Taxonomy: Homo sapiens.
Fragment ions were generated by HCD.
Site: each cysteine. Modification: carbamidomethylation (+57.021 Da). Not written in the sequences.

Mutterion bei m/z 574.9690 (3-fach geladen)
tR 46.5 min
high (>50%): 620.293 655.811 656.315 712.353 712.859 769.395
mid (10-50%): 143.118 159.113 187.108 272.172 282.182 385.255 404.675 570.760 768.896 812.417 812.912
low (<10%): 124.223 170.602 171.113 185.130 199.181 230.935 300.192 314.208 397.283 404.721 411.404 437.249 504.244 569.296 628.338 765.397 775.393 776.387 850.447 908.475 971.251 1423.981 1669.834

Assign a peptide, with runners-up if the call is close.
VSLLAVDEMHQDLPR [firm, 99%]

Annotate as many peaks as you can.
143.118 -> int. AV-CO, 159.113 -> a(2), 171.113 -> int. AV, 185.130 -> int. LA, 187.108 -> b(2), 272.172 -> y(2), 282.182 -> b(3)-H2O, 300.192 -> b(3), 314.208 -> int. SLL, 385.255 -> y(3), 397.283 -> int. LLAV, 504.244 -> y(8)-H2O(2+), 569.296 -> parent-NH3(3+), 570.760 -> y(9)(2+), 620.293 -> y(10)(2+), 628.338 -> y(5), 655.811 -> y(11)(2+), 656.315 -> y(11)(2+) M+1, 712.353 -> y(12)(2+), 712.859 -> y(12)(2+) M+1, 765.397 -> y(6), 768.896 -> y(13)(2+), 812.417 -> y(14)(2+), 812.912 -> y(14)(2+) M+1

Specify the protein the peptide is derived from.
Bestrophin-1 (BEST1, O76090), residues 317 to 331.

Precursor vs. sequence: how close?
Expected m/z 574.9663; deviation +4.7 ppm.

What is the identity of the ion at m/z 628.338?
The peak at m/z 628.338 comes from y(5), that is, the last 5 residues (QDLPR), charge 1+.

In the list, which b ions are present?
b2 and b3.